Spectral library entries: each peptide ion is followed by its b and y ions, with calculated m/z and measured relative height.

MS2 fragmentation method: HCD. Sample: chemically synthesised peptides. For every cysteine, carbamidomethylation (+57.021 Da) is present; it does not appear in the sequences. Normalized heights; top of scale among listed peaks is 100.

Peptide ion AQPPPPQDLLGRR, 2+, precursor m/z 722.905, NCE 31
175.119 = 10 y(1)
200.103 = 14 b(2)
297.156 = 2 b(3)
388.242 = 1 y(3)
394.208 = 1 b(4)
477.778 = 1 y(8)++
491.261 = 1 b(5)
526.304 = 15 y(9)++
574.830 = 12 y(10)++
614.410 = 6 y(5)
623.357 = 100 y(11)++
687.386 = 8 y(12)++
729.437 = 1 y(6)
831.400 = 1 b(8)
954.548 = 2 y(8)
1051.601 = 5 y(9)
1114.589 = 1 b(11)
1148.653 = 7 y(10)
1245.706 = 6 y(11)
1270.690 = 1 b(12)

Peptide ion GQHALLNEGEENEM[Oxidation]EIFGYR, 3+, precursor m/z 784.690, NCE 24
175.119 = 4 y(1)
323.146 = 2 b(3)
338.182 = 1 y(2)
394.183 = 2 b(4)
395.204 = 12 y(3)
460.733 = 1 b(9)++
507.267 = 4 b(5)
525.254 = 2 b(10)++
530.742 = 2 y(8)++
542.272 = 16 y(4)
587.763 = 2 y(9)++
589.775 = 2 b(11)++
620.352 = 5 b(6)
646.797 = 1 b(12)++
655.356 = 6 y(5)
711.318 = 3 b(13)++
734.394 = 3 b(7)
745.317 = 2 y(12)++
784.399 = 100 y(6)
849.357 = 4 b(15)++
863.437 = 4 b(8)
905.899 = 2 b(16)++
920.458 = 2 b(9)
931.434 = 6 y(7)
1049.501 = 4 b(10)
1060.477 = 3 y(8)
1174.520 = 4 y(9)
1178.544 = 3 b(11)
1303.562 = 2 y(10)

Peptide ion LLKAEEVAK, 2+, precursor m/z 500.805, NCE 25
147.113 = 10 y(1)
218.150 = 8 y(2)
227.175 = 23 b(2)
317.218 = 4 y(3)
355.270 = 3 b(3)
387.721 = 100 y(7)++
426.307 = 5 b(4)
444.263 = 38 y(8)++
446.261 = 4 y(4)
555.350 = 2 b(5)
575.304 = 10 y(5)
646.341 = 53 y(6)
684.393 = 4 b(6)
774.436 = 77 y(7)
783.461 = 4 b(7)
854.498 = 7 b(8)
887.520 = 8 y(8)

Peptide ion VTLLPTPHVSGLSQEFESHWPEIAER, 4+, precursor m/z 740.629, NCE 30
175.119 = 7 y(1)
201.123 = 29 b(2)
314.207 = 9 b(3)
375.199 = 3 y(3)
427.292 = 5 b(4)
488.283 = 4 y(4)
519.262 = 5 y(8)++
562.778 = 5 y(9)++
627.299 = 2 y(10)++
700.833 = 7 y(11)++
714.378 = 61 y(6)
746.691 = 19 y(19)+++
765.355 = 6 y(12)++
779.042 = 100 y(20)+++
812.724 = 5 y(21)+++
845.075 = 59 y(22)+++
872.900 = 5 y(14)++
882.770 = 30 y(23)+++
900.457 = 25 y(7)
920.464 = 8 y(24)+++
929.442 = 2 y(15)++
954.147 = 8 y(25)+++
957.953 = 10 y(16)++
1001.469 = 43 y(17)++
1037.516 = 9 y(8)
1051.003 = 32 y(18)++
1119.532 = 12 y(19)++
1124.548 = 8 y(9)
1168.059 = 21 y(20)++
1218.583 = 2 y(21)++
1253.591 = 5 y(10)
1267.109 = 11 y(22)++
1400.659 = 2 y(11)

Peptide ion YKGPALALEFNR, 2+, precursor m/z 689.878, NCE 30
175.119 = 3 y(1)
289.162 = 1 y(2)
292.166 = 26 b(2)
349.187 = 6 b(3)
436.230 = 5 y(3)
515.788 = 5 y(9)++
517.277 = 1 b(5)
544.298 = 5 y(10)++
565.273 = 7 y(4)
608.346 = 27 y(11)++
630.361 = 5 b(6)
678.357 = 12 y(5)
701.398 = 1 b(7)
749.394 = 25 y(6)
814.482 = 1 b(8)
862.478 = 11 y(7)
933.515 = 6 y(8)
943.525 = 1 b(9)
1030.568 = 24 y(9)
1087.589 = 100 y(10)
1215.684 = 1 y(11)